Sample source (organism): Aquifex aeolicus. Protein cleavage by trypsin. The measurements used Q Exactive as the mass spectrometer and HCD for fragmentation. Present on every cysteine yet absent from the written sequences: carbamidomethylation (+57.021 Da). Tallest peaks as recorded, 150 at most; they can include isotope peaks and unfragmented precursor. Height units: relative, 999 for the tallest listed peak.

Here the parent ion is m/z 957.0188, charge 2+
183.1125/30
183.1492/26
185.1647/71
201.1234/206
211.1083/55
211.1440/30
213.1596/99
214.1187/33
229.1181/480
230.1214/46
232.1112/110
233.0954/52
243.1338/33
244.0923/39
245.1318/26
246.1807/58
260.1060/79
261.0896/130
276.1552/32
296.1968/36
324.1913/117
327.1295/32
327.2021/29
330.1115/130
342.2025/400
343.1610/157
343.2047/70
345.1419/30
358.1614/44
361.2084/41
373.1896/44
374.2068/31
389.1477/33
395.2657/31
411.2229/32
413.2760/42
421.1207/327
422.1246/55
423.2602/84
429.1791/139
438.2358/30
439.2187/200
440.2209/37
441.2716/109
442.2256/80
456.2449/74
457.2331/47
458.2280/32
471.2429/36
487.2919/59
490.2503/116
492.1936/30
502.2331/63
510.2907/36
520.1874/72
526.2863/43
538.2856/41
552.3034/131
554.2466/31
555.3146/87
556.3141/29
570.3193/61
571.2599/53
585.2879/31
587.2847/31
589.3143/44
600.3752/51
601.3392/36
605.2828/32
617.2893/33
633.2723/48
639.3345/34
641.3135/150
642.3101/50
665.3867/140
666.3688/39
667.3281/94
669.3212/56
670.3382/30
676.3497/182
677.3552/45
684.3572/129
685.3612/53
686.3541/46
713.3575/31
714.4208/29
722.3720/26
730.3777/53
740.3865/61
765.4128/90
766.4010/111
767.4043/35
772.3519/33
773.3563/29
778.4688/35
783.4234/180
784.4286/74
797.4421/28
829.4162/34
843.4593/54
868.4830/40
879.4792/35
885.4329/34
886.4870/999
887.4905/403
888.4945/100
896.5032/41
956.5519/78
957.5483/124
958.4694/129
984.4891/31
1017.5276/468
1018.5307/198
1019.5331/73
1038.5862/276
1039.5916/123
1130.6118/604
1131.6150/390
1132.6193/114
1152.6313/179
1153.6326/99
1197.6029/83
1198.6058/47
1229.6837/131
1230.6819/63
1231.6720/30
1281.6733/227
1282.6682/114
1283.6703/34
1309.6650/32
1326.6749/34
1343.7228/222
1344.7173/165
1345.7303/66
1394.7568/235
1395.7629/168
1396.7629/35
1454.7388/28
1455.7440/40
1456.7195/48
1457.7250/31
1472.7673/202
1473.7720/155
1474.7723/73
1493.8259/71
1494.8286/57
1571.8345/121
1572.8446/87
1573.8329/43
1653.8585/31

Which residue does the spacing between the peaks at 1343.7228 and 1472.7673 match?
Subtraction gives 129.0445, which matches the residue mass of glutamate (E) (129.0426).

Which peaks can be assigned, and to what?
[(246.18, "y(2) +VK"), (361.21, "y(3) +D"), (490.25, "y(4) +E"), (589.31, "y(5) +V"), (676.35, "y(6) +S"), (886.49, "y(8) +PI"), (1017.53, "y(9) +M"), (1130.61, "y(10) +L"), (1229.68, "y(11) +V"), (1343.72, "y(12) +N"), (1472.77, "y(13) +E"), (1571.83, "y(14) +V"), (229.12, "b(2) +EV"), (342.20, "b(3) +I"), (441.27, "b(4) +V"), (684.36, "b(6) +EN"), (783.42, "b(7) +V"), (896.50, "b(8) +L"), (868.48, "y(8)-H2O"), (1455.74, "y(13)-NH3"), (211.11, "b(2)-H2O"), (324.19, "b(3)-H2O"), (423.26, "b(4)-H2O"), (552.30, "b(5)-H2O"), (667.33, "b(6)-NH3"), (765.41, "b(7)-H2O"), (766.40, "b(7)-NH3"), (879.48, "b(8)-NH3"), (201.12, "a(2)"), (413.28, "a(4)"), (183.15, "int(PI-CO)"), (185.16, "int(VI-CO)"), (211.14, "int(PI)"), (213.16, "int(VI)"), (214.12, "int(NV)"), (244.09, "int(EN)"), (245.13, "int(LM)"), (327.20, "int(NVL)"), (343.16, "int(VEN)"), (456.24, "int(IVEN)"), (526.29, "int(PISVE)"), (641.31, "int(PISVED)"), (230.12, "b(2) 13C"), (343.20, "b(3) 13C"), (677.36, "y(6) 13C"), (685.36, "b(6) 13C"), (767.40, "b(7)-NH3 13C"), (784.43, "b(7) 13C"), (887.49, "y(8) 13C"), (888.49, "y(8) 13C2"), (1018.53, "y(9) 13C"), (1019.53, "y(9) 13C2"), (1131.62, "y(10) 13C"), (1132.62, "y(10) 13C2"), (1230.68, "y(11) 13C"), (1344.72, "y(12) 13C"), (1345.73, "y(12) 13C2"), (1473.77, "y(13) 13C"), (1474.77, "y(13) 13C2"), (1572.84, "y(14) 13C")]

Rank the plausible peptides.
#1 EVIVENVLMPISVEDVK: 99%
Another precursor seems to contribute: MECVLENPYILIYEK (2+), giving b(2) 261.09, y(2) 276.16, b(3) 421.12, y(3) 439.22, b(4) 520.19, b(5) 633.27, y(5) 665.39, y(6) 778.47, y(8) 1038.59, y(9) 1152.63, y(10) 1281.67, y(11) 1394.76, y(12) 1493.83, y(13) 1653.86